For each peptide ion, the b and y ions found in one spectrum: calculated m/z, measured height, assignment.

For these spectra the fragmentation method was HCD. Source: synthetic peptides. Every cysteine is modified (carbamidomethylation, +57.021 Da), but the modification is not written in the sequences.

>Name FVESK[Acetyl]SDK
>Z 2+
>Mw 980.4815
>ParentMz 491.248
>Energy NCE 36
# peak_mz	Int.	Ion
147.113	10	y1
247.144	19	b2
262.140	12	y2
349.172	42	y3
519.277	19	y4
606.309	45	y5
735.352	100	y6
834.420	26	y7
//

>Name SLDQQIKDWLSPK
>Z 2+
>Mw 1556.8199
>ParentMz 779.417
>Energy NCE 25
# peak_mz	Int.	Ion
147.113	5	y1
201.123	12	b2
244.166	100	y2
316.150	9	b3
331.198	53	y3
444.209	10	b4
444.282	8	y4
557.816	2	y9^2+
572.267	22	b5
614.322	1	b10^2+
621.846	46	y10^2+
630.361	31	y5
657.838	2	b11^2+
679.359	63	y11^2+
685.352	21	b6
706.364	2	b12^2+
735.901	6	y12^2+
745.388	23	y6
813.446	2	b7
873.483	36	y7
928.473	26	b8
986.567	25	y8
1114.553	4	b9
1114.625	9	y9
1227.637	15	b10
1242.684	2	y10
1314.669	29	b11
1357.711	6	y11
//

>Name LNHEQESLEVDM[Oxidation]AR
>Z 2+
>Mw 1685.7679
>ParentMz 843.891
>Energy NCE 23
# peak_mz	Int.	Ion
365.193	19	b3
393.191	12	y3
494.236	19	b4
508.218	12	y4
607.287	6	y5
622.294	12	b5
730.328	100	y12^2+
736.329	12	y6
751.337	12	b6
787.349	12	y13^2+
936.445	12	y8
1065.488	12	y9
1080.496	6	b9
1179.564	6	b10
1193.547	19	y10
1322.589	12	y11
//

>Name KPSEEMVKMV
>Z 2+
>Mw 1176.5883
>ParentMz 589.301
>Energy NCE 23
# peak_mz	Int.	Ion
226.155	6	b2
249.127	45	y2
377.222	14	y3
442.230	2	b4
465.242	10	b8^2+
476.290	3	y4
525.254	11	y9^2+
530.762	100	b9^2+
571.272	4	b5
607.331	2	y5
702.313	7	b6
736.373	2	y6
801.381	54	b7
929.476	56	b8
952.448	7	y8
1049.501	18	y9
1060.517	2	b9
//

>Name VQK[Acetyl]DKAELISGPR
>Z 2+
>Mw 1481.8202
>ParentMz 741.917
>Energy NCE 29
# peak_mz	Int.	Ion
175.119	3	y1
228.134	30	b2
329.193	11	y3
398.240	28	b3
416.225	22	y4
485.788	4	y9^2+
513.267	12	b4
529.309	16	y5
628.354	100	y11^2+
642.393	17	y6
692.383	56	y12^2+
712.399	11	b6
771.436	34	y7
841.441	4	b7
842.473	48	y8
970.568	37	y9
1067.609	12	b9
1085.595	46	y10
1255.700	58	y11
//